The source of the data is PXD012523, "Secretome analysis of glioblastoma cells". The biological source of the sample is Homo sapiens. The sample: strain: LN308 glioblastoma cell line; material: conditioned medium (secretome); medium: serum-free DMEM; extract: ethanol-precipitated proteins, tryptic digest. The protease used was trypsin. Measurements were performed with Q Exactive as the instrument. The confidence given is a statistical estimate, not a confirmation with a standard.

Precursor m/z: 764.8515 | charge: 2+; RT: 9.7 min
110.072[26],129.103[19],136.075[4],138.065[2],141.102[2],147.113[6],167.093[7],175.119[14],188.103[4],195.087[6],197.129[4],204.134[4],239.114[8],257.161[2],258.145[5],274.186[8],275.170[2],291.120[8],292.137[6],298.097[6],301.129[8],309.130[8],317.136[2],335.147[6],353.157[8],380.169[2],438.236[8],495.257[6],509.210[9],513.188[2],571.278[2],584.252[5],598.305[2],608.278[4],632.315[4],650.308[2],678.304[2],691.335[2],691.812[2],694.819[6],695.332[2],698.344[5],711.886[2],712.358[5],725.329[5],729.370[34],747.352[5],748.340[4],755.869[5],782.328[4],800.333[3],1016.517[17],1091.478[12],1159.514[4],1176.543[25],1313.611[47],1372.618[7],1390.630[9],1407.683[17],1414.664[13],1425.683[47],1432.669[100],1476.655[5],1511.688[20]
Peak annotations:
ion	m/z
imm(H)	110.072
y1-18	129.103
imm(Y)	136.075
y1	147.113
a2	188.103
y2-18	257.161
y2-17	258.145
y2	275.170
b3-18	335.147
b3	353.157
y3	438.236
b4	513.188
y4	632.315
y5	729.370
b7-18	782.328
b7	800.333
y8	1016.517
b9	1091.478
y9-17	1159.514
y9	1176.543
y10	1313.611
y11	1414.664
Best match: NTHC[Carbamidomethyl]SSLPH[Carbamidomethyl]YQK, probability 90%
Formula: C64H97N21O21S; Matched intensity: 40%; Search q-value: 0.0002; Protein: Matrin-3 (MATR3, P43243); Protein positions: 818-829; Neutral mass: 1527.688 Da